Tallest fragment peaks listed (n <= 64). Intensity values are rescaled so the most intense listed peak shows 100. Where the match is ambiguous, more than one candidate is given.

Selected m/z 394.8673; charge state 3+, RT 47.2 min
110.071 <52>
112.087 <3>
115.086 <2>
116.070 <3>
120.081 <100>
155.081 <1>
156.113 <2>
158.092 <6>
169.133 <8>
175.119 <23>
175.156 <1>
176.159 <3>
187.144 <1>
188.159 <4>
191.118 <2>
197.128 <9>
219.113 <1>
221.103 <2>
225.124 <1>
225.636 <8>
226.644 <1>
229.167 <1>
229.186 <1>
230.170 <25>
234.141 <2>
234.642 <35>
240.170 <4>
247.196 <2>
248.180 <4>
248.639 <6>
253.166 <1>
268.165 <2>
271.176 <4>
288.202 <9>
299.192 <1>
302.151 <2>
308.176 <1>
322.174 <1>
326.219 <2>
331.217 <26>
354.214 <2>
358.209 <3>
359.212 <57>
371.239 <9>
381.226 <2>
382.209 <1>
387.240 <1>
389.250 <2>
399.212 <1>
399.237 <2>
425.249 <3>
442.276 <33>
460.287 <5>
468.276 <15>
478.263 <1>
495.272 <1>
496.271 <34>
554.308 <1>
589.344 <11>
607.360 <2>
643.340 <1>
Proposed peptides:
* [+229.1629]-EHFAT[+79.9663]IR | 99%
Modified residues: a TMT 6/10/11-plex tag on the N-terminus and phosphorylation on T5
Bond coverage: 5 of 6
Taxon: Homo sapiens
Precursor neutral mass: 1181.580 Da
Residues whose order the peaks leave open: A4-T5
Labelled peaks:
imm(H): 110.071
imm(R-NH3): 112.087
imm(F): 120.081
y1-NH3: 158.092
y1: 175.119
int(FA-CO): 191.118
int(FA): 219.113
cleaved tag: 230.170
b2^2+: 248.639
y2-NH3: 271.176
y2: 288.202
b3^2+: 322.174
a1: 331.217
b1: 359.212
y3-H3PO4: 371.239
b5-H3PO4^2+: 399.212
y4-H3PO4: 442.276
a2: 468.276
b2-H2O: 478.263
b2: 496.271
y5-H3PO4: 589.344
b3: 643.340

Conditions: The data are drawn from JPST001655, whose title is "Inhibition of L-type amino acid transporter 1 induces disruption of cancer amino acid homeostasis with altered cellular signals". Organism: Homo sapiens. Experimental condition: material: biliary tract cancer cells; strain: KKU-100; time: 30 min; extract: Fe(III)-IMAC phosphopeptide enrichment. Digestion of the proteins employed trypsin. Mass spectrometer: Q Exactive.